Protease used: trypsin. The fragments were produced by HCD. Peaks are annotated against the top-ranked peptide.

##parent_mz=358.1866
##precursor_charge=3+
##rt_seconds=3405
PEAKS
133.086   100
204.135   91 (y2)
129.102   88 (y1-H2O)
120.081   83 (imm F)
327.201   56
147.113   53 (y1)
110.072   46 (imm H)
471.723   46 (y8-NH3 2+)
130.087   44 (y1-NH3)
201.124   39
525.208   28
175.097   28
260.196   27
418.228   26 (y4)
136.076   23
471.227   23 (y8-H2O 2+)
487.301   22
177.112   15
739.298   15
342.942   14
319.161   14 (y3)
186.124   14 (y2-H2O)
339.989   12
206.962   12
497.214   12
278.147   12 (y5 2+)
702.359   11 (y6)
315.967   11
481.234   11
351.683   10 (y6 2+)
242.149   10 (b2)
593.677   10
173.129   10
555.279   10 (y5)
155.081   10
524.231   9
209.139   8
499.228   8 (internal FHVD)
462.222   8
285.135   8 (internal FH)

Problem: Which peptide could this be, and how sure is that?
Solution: IQEFHVDGK - 0.99

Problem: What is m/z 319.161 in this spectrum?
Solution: Peak at m/z 319.161, assigned y3: the last 3 residues (DGK), charge 1+.

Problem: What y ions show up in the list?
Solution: y1, y2, y3, y4, y5 and y6.

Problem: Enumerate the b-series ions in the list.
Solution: b2.

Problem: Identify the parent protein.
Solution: Probable helicase senataxin (SETX, Q7Z333), residues 886 to 894.